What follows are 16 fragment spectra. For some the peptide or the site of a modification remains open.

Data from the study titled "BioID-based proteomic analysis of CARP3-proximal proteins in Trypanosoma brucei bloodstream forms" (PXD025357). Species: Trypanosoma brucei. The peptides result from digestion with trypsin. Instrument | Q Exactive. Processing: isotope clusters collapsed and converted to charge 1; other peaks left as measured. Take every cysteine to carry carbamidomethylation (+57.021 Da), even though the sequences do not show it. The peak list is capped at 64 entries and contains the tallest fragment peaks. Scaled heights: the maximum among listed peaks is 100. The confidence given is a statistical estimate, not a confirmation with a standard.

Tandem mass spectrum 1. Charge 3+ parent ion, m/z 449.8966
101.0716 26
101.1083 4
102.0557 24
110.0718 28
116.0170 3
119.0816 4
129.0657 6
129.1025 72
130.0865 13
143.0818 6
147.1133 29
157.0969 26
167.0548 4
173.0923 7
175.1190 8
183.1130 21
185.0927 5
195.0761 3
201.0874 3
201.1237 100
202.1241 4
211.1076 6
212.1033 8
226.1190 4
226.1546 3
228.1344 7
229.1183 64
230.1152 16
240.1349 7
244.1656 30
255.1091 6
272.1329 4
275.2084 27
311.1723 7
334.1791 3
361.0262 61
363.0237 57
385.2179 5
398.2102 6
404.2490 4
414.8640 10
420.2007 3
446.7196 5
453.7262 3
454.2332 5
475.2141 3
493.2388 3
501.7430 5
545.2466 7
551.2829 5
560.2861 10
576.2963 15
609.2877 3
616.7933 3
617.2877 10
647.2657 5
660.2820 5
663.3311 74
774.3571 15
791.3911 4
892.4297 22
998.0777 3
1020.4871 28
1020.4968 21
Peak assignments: y(1) = 147.11, y(2) = 275.21, y(3) = 404.25, y(5) = 576.30, y(6) = 663.33, y(7) = 791.39, y(8) = 892.43, y(8)++ = 446.72, y(10) = 1020.50, y(11)++ = 560.29, b(2) = 229.12, y(1)-H2O = 129.10, y(1)-NH3 = 130.09, y(7)-NH3 = 774.36, y(10)-H2O++ = 501.74, y(11)-H2O++ = 551.28, b(2)-H2O = 211.11, a(2) = 201.12, GA internal = 129.07, VG internal = 157.10, AT internal = 173.09, TQ-H2O internal = 212.10, VGA internal = 228.13, TQ internal = 230.12, Imm-Q = 101.07, Imm-K = 101.11, Imm-E = 102.06
Peptide call: VEVGATQSGDEKK, very strong
Elemental formula: C55H94N16O23 | Calculated monoisotopic mass: 1346.6678 Da | Error: +0.1 ppm | Bonds covered: 9 of 12 | Species: Trypanosoma brucei | Observed mass: 1346.668 Da

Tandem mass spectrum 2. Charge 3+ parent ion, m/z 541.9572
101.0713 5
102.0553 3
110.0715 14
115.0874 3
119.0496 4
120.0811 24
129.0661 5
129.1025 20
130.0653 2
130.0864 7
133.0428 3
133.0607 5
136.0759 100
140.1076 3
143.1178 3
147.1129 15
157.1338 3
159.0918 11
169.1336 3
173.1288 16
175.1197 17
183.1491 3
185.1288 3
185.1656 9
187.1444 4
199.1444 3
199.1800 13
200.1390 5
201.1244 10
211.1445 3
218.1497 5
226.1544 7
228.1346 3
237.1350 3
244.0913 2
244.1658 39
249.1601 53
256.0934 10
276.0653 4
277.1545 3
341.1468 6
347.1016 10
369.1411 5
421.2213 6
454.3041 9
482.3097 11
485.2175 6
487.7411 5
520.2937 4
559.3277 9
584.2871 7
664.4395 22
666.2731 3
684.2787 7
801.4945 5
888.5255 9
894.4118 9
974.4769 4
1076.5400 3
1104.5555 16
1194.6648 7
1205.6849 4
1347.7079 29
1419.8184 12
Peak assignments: y(1) = 147.11, y(2) = 244.17, y(4) = 454.30, y(6) = 664.44, y(7) = 801.49, y(8) = 888.53, y(12) = 1347.71, b(2) = 277.15, y(1)-H2O = 129.10, y(1)-NH3 = 130.09, y(2)-H2O = 226.15, a(2) = 249.16, AL-CO internal = 157.13, LS-CO internal = 173.13, PL-CO internal = 183.15, AL internal = 185.13, LS internal = 201.12, PL internal = 211.14, DC internal = 276.07, DCA internal = 347.10, Imm-H = 110.07, Imm-C(cam) = 133.04, Imm-Y = 136.08
Peptide call: YIDCALSHPLPLPK, very strong
Elemental formula: C75H118N18O20S | Calculated monoisotopic mass: 1622.8490 Da | Error: +0.4 ppm | Bonds covered: 7 of 13 | Species: Trypanosoma brucei | Observed mass: 1622.850 Da

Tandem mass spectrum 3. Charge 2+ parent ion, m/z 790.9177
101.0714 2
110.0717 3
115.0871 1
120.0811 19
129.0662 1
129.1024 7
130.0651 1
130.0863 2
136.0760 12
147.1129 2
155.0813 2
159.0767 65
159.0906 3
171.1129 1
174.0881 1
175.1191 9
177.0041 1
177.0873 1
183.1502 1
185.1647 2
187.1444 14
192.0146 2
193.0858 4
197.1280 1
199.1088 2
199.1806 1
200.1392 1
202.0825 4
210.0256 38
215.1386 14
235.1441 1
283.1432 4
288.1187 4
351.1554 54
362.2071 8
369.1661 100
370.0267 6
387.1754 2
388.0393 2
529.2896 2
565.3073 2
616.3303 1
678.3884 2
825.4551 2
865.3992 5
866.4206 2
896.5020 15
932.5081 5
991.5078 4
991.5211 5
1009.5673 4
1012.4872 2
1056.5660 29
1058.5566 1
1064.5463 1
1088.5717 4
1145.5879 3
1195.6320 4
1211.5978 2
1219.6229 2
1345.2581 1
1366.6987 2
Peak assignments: y(1) = 175.12, y(9) = 1056.57, y(10) = 1219.62, y(11) = 1366.70, b(2) = 215.14, b(3) = 362.21, b(2)-H2O = 197.13, a(2) = 187.14, Imm-F = 120.08, Imm-Y = 136.08
Peptide call: TLFYPTLENDVIR, strong
Elemental formula: C73H113N17O22 | Calculated monoisotopic mass: 1579.8246 Da | Error: -2.4 ppm | Bonds covered: 4 of 12 | Species: Trypanosoma brucei | Observed mass: 1579.821 Da

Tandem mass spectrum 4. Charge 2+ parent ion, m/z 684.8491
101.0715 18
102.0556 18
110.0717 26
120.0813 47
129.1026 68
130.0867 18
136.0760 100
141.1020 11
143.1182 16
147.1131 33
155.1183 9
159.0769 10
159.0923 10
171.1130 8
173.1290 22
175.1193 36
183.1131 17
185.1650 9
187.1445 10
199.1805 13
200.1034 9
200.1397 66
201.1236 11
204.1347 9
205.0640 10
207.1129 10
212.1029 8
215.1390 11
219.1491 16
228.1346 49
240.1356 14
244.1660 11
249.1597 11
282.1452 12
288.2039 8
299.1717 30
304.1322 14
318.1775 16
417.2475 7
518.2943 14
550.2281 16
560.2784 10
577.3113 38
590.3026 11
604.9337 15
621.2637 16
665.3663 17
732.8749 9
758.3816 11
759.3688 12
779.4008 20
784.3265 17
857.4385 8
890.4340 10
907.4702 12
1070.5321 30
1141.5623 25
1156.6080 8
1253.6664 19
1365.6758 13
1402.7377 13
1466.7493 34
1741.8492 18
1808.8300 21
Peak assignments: y(1) = 147.11, y(2) = 204.13, y(3) = 318.18, y(4) = 417.25, y(5) = 518.29, y(6) = 665.37, y(7) = 779.40, y(8) = 907.47, y(9) = 1070.53, y(10) = 1141.56, b(2) = 228.13, b(3) = 299.17, b(5) = 590.30, y(1)-H2O = 129.10, y(1)-NH3 = 130.09, y(8)-NH3 = 890.43, b(3)-NH3 = 282.15, a(2) = 200.14, TV-CO internal = 173.13, TV-H2O internal = 183.11, TV internal = 201.12, Imm-Q = 101.07, Imm-F = 120.08, Imm-Y = 136.08
Peptide call: NLAYQNFTVNGK, very strong
Elemental formula: C61H93N17O19 | Calculated monoisotopic mass: 1367.6834 Da | Error: +0.2 ppm | Bonds covered: 10 of 11 | Species: Trypanosoma brucei | Observed mass: 1367.684 Da

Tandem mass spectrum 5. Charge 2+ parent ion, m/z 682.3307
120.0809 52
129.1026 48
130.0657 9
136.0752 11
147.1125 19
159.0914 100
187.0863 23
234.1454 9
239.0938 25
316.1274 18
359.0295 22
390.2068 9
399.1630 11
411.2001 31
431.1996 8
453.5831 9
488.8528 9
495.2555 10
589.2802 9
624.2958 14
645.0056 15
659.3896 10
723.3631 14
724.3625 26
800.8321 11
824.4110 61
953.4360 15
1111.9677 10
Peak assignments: y(1) = 147.11, y(2) = 234.15, y(4) = 495.26, y(5) = 624.30, y(6) = 723.36, y(7) = 824.41, b(3) = 411.20, y(1)-H2O = 129.10, WE internal = 316.13, Imm-F = 120.08, Imm-W = 159.09
Peptide call: (pyro)-QLWETVENFSK, very strong
Elemental formula: C63H90N14O20 | Calculated monoisotopic mass: 1362.6456 Da | Error: +0.9 ppm | Bonds covered: 7 of 10 | Species: Trypanosoma brucei | Observed mass: 1362.647 Da

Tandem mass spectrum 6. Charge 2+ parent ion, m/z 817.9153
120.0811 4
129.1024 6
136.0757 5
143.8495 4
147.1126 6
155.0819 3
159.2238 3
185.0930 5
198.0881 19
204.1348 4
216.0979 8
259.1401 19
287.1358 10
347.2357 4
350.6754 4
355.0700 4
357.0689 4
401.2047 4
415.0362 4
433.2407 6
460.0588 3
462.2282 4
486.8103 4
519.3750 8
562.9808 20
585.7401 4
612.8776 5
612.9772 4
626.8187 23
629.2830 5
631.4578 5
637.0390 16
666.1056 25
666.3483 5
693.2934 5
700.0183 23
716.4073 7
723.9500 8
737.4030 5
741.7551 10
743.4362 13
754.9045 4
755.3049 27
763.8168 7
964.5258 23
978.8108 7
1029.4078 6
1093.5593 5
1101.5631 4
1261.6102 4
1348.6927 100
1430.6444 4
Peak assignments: y(1) = 147.11, y(7) = 737.40, y(10) = 964.53, y(11) = 1093.56, y(14) = 1348.69, b(3) = 216.10, b(4) = 287.14, y(1)-H2O = 129.10, y(14)-NH3++ = 666.35, b(3)-H2O = 198.09, a(4) = 259.14
Peptide call: GTGAPGTEGAVTSTTTVK, strong
Elemental formula: C67H115N19O28 | Calculated monoisotopic mass: 1633.8159 Da | Error: +0.1 ppm | Bonds covered: 6 of 17 | Species: Trypanosoma brucei | Observed mass: 1633.816 Da

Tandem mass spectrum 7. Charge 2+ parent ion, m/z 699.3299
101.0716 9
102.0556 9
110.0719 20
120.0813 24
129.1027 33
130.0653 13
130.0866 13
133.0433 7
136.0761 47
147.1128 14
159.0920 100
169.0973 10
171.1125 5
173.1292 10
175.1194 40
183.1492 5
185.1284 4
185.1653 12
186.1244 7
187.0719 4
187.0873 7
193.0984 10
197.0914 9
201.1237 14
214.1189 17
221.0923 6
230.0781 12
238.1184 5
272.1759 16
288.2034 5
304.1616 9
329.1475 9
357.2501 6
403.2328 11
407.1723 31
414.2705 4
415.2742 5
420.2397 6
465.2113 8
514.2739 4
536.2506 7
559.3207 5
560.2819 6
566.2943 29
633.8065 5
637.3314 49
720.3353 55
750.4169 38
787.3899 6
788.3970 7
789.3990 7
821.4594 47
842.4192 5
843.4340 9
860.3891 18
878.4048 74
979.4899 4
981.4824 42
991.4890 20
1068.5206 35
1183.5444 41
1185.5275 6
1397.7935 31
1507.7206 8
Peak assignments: y(1) = 147.11, y(4) = 465.21, y(5) = 536.25, y(7) = 720.34, y(9) = 878.40, y(10) = 991.49, b(2) = 221.09, b(3) = 407.17, y(1)-H2O = 129.10, y(1)-NH3 = 130.09, y(2)-H2O = 186.12, y(9)-H2O = 860.39, a(2) = 193.10, Imm-C(cam) = 133.04, Imm-Y = 136.08, Imm-W = 159.09
Peptide call: GYWIGTPSACTGK, very strong
Elemental formula: C62H92N16O19S | Calculated monoisotopic mass: 1396.6445 Da | Error: +0.5 ppm | Bonds covered: 7 of 12 | Species: Trypanosoma brucei | Observed mass: 1396.645 Da
Probable second peptide in the scan: VNDSCALAYVER/2 at m/z 698.83, with y(1) = 175.12, b(2) = 214.12, y(2) = 304.16, b(3) = 329.15, y(3) = 403.23, y(4) = 566.29, y(5) = 637.33, y(6) = 750.42, y(8) = 981.48, y(9) = 1068.52, y(10) = 1183.54

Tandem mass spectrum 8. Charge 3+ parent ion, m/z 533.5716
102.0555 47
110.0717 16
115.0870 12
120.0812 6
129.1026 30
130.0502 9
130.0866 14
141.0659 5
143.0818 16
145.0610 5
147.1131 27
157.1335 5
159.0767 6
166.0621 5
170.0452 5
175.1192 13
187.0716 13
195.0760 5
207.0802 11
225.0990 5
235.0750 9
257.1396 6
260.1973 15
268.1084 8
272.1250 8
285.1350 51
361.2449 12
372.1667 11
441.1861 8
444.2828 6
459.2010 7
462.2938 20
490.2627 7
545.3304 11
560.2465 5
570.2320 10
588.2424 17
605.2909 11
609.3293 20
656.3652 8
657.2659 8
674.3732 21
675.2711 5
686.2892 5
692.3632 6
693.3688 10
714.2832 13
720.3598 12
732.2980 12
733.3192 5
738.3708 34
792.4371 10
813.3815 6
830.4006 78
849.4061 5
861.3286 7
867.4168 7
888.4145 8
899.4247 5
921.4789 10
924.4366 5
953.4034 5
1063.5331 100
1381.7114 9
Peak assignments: y(1) = 147.11, y(2) = 260.20, y(3) = 361.24, y(4) = 462.29, y(5) = 609.33, y(6) = 738.37, y(7) = 867.42, y(8) = 924.44, b(2) = 285.14, b(3) = 372.17, b(4) = 459.20, b(5) = 588.24, b(6) = 675.27, b(7) = 732.30, y(1)-H2O = 129.10, y(1)-NH3 = 130.09, y(4)-H2O = 444.28, y(5)-CH4SO = 545.33, y(6)-CH4SO = 674.37, y(6)-H2O = 720.36, y(7)-H2O = 849.41, b(4)-H2O = 441.19, b(5)-H2O = 570.23, b(6)-H2O = 657.27, b(7)-H2O = 714.28, a(2) = 257.14, a(5) = 560.25, Imm-E = 102.06, Imm-H = 110.07, Imm-F = 120.08
Peptide call: FHSSESGEEM(ox)TTLK, very strong
Elemental formula: C66H103N17O27S | Calculated monoisotopic mass: 1597.6930 Da | Error: -0.0 ppm | Bonds covered: 12 of 13 | Species: Trypanosoma brucei | Observed mass: 1597.693 Da

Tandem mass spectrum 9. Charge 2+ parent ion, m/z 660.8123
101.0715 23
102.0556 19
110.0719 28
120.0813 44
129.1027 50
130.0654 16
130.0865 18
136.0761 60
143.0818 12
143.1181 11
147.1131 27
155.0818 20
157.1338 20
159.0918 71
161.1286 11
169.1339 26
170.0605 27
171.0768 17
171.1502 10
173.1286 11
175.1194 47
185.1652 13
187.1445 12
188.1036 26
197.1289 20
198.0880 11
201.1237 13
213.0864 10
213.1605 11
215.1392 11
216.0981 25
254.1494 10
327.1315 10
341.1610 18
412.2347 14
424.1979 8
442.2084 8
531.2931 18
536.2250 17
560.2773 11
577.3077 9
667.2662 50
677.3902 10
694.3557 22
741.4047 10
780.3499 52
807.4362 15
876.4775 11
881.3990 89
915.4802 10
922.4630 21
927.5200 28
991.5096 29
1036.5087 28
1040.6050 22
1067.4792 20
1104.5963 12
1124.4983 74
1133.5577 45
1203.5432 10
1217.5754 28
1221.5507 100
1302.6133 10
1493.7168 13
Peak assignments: y(1) = 175.12, y(5) = 536.23, y(6) = 667.27, y(7) = 780.35, y(8) = 881.40, y(9) = 1067.48, y(10) = 1124.50, y(11) = 1221.55, b(2) = 197.13, b(3) = 254.15, y(11)-H2O = 1203.54, a(2) = 169.13, PGW internal = 341.16, PGWT internal = 442.21, Imm-W = 159.09
Peptide call: VPGWTLMCSGGR, very strong
Elemental formula: C56H89N17O16S2 | Calculated monoisotopic mass: 1319.6115 Da | Error: -1.1 ppm | Bonds covered: 8 of 11 | Species: Trypanosoma brucei | Observed mass: 1319.610 Da

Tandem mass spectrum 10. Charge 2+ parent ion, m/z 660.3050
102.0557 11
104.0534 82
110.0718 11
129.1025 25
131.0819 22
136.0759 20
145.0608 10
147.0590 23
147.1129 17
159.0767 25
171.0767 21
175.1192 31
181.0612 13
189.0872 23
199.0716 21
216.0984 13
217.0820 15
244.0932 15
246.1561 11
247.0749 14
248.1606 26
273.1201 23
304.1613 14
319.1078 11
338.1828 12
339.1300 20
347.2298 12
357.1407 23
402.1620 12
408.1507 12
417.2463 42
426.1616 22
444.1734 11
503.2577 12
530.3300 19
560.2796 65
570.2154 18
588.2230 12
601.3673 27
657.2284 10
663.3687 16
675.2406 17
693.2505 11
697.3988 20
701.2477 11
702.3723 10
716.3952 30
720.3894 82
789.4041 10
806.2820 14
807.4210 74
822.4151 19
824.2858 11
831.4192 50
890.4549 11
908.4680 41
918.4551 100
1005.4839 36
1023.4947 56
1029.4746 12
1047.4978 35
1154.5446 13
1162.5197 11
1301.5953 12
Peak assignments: y(1) = 175.12, y(2) = 304.16, y(3) = 417.25, y(4) = 530.33, y(5) = 601.37, y(6) = 716.40, y(7) = 831.42, y(8) = 918.46, y(9) = 1047.50, b(2) = 159.08, b(3) = 273.12, b(4) = 402.16, a(2) = 131.08, Imm-E = 102.06
Peptide call: TGNESDDAILER, very strong
Elemental formula: C52H86N16O24 | Calculated monoisotopic mass: 1318.6001 Da | Error: -3.5 ppm | Bonds covered: 10 of 11 | Species: Trypanosoma brucei | Observed mass: 1318.595 Da

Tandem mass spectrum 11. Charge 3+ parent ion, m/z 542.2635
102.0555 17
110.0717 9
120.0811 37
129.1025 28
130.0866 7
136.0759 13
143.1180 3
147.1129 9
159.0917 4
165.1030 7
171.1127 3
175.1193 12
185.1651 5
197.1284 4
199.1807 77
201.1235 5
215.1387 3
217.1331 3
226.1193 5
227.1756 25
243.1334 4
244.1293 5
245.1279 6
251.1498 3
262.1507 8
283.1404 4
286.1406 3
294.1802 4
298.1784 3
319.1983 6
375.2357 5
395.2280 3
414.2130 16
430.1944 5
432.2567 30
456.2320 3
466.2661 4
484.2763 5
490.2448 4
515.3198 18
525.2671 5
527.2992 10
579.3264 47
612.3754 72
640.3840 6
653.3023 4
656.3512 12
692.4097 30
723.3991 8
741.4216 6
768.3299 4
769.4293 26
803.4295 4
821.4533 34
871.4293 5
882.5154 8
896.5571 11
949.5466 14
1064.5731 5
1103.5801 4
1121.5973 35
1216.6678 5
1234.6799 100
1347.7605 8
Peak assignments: y(1) = 175.12, y(3) = 490.24, y(4) = 653.30, y(5) = 768.33, b(4)-NH3++ = 226.12, Imm-E = 102.06, Imm-F = 120.08, Imm-Y = 136.08, Imm-W = 159.09
Peptide call: VDRPLFEDYWER, strong
Elemental formula: C75H105N19O22 | Calculated monoisotopic mass: 1623.7682 Da | Error: +0.3 ppm | Bonds covered: 4 of 11 | Species: Trypanosoma brucei | Observed mass: 1623.769 Da

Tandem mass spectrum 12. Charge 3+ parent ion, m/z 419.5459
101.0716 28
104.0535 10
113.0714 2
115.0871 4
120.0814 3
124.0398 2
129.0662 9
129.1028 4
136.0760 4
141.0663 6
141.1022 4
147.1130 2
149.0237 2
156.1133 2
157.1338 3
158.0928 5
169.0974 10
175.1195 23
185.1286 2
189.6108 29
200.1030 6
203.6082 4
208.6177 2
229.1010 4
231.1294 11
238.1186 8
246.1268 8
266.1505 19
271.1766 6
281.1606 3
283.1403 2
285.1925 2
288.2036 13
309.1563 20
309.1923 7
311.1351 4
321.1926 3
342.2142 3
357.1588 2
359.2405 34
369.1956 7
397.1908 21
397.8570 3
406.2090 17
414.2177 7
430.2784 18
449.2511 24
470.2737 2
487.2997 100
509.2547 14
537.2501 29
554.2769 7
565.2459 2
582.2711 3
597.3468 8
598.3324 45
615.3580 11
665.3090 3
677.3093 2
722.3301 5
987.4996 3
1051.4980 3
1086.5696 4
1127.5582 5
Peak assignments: y(1) = 175.12, y(3) = 359.24, y(4) = 430.28, y(5) = 487.30, y(1)-NH3 = 158.09, y(3)-NH3 = 342.21, y(5)-NH3 = 470.27, Imm-M = 104.05, Imm-F = 120.08
Peptide call: M(ox)SVTTSFGAIAR, moderate or M(ox)SVTTSFGAAIR, very weak
The order of two neighbouring residues is in doubt.
Observed mass: 1255.616 Da

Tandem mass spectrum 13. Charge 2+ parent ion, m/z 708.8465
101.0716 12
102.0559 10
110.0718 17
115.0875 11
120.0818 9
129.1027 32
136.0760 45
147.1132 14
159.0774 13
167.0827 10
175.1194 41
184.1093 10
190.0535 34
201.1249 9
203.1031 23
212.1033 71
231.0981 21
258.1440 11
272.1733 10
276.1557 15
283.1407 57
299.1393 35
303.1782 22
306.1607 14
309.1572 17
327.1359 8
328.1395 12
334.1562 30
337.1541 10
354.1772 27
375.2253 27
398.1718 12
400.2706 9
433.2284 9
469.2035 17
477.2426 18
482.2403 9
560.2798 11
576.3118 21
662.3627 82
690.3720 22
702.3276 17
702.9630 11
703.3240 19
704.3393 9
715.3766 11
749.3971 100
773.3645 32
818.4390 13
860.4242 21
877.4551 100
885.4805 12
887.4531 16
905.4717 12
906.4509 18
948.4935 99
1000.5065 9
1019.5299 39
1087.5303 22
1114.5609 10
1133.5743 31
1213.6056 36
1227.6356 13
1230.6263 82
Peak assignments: y(1) = 175.12, y(5) = 662.36, y(6) = 749.40, y(7) = 877.46, y(8) = 948.49, y(9) = 1019.53, y(10) = 1133.57, y(11) = 1230.63, b(4) = 398.17, b(5) = 469.20, y(7)-NH3 = 860.42, y(11)-NH3 = 1213.61, a(2) = 159.08, PN-CO internal = 184.11, PN internal = 212.10, APN internal = 283.14, APNA internal = 354.18, PNAAQ internal = 482.24, Imm-Q = 101.07, Imm-Y = 136.08
Peptide call: DAPNAAQSPYNIR, very strong
Elemental formula: C60H93N19O21 | Calculated monoisotopic mass: 1415.6793 Da | Error: -0.6 ppm | Bonds covered: 8 of 12 | Species: Trypanosoma brucei | Observed mass: 1415.678 Da

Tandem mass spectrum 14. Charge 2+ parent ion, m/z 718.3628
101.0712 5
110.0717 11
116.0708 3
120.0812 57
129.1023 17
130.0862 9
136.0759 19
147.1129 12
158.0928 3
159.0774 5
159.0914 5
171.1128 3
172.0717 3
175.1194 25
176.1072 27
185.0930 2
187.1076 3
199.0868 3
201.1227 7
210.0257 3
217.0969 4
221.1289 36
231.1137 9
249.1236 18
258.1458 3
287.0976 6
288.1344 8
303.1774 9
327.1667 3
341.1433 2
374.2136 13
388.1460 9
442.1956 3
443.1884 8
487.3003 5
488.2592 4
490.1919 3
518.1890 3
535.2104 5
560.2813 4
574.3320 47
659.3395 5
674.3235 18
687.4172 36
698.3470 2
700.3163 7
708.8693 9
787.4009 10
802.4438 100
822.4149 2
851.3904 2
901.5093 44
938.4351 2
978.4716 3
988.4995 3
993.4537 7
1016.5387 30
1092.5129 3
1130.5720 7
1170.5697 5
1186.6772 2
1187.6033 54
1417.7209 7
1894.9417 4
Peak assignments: y(1) = 175.12, y(2) = 303.18, y(3) = 374.21, y(4) = 487.30, y(5) = 574.33, y(6) = 687.42, y(7) = 802.44, y(8) = 901.51, y(9) = 1016.54, y(10) = 1130.57, y(11) = 1187.60, b(2) = 249.12, b(5) = 535.21, y(1)-NH3 = 158.09, y(11)-NH3 = 1170.57, b(2)-H2O = 231.11, b(3)-H2O = 288.13, b(5)-NH3 = 518.19, a(2) = 221.13, TG internal = 159.08, GN internal = 172.07, IS internal = 201.12, GND internal = 287.10, TGND internal = 388.15, Imm-Q = 101.07, Imm-F = 120.08
Peptide call: FTGNDVDISLAQR, very strong
Elemental formula: C61H98N18O22 | Calculated monoisotopic mass: 1434.7103 Da | Error: +0.5 ppm | Bonds covered: 11 of 12 | Species: Trypanosoma brucei | Observed mass: 1434.711 Da

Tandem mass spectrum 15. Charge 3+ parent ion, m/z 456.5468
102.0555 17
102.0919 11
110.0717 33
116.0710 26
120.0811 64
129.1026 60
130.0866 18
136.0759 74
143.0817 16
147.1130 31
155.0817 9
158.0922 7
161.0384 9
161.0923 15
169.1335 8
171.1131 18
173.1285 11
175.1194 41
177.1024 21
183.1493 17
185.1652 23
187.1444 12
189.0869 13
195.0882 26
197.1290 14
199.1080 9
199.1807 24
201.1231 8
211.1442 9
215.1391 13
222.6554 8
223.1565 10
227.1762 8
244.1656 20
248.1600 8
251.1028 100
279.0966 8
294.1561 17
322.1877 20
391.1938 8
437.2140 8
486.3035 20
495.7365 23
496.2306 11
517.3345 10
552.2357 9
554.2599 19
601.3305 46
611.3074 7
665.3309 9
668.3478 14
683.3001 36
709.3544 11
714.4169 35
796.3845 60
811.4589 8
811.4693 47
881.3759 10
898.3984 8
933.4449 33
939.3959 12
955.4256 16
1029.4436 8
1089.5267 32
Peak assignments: y(1) = 175.12, y(3) = 391.19, y(4) = 554.26, y(5) = 683.30, y(6) = 796.38, y(7) = 933.44, y(8)++ = 495.74, y(9) = 1089.53, b(2) = 279.10, y(1)-NH3 = 158.09, a(2) = 251.10, VGH internal = 294.16, GHLE internal = 437.21, Imm-E = 102.06, Imm-H = 110.07, Imm-Y = 136.08
Peptide call: DYVGHLEYSER, very strong
Elemental formula: C60H86N16O21 | Calculated monoisotopic mass: 1366.6153 Da | Error: +2.4 ppm | Bonds covered: 8 of 10 | Species: Trypanosoma brucei | Observed mass: 1366.619 Da

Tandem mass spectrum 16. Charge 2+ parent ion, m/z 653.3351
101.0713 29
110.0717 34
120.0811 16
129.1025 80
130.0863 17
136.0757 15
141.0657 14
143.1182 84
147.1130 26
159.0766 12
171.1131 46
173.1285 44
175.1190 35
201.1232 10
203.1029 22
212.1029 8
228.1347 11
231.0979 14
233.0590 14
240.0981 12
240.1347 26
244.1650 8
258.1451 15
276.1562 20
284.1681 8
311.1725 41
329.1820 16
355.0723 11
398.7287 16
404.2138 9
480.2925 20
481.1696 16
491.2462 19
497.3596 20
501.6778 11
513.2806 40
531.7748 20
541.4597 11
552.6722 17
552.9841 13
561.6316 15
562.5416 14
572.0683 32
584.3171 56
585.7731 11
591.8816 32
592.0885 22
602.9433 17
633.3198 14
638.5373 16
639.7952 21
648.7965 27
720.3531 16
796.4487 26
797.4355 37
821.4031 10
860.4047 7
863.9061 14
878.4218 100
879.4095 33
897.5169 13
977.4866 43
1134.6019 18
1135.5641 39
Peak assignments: y(2) = 276.16, y(4) = 404.21, y(5) = 491.25, y(7) = 633.32, y(8) = 720.35, y(9) = 821.40, y(10) = 878.42, y(11) = 977.49, y(13) = 1135.56, b(2) = 171.11, b(3) = 228.13, b(4) = 329.18, y(2)-H2O = 258.15, y(10)-H2O = 860.40, b(4)-H2O = 311.17, a(2) = 143.12
Peptide call: AVGTVGTSAASGAKE, very strong
Elemental formula: C53H92N16O22 | Calculated monoisotopic mass: 1304.6572 Da | Error: -1.2 ppm | Bonds covered: 10 of 14 | Species: Trypanosoma brucei | Observed mass: 1304.656 Da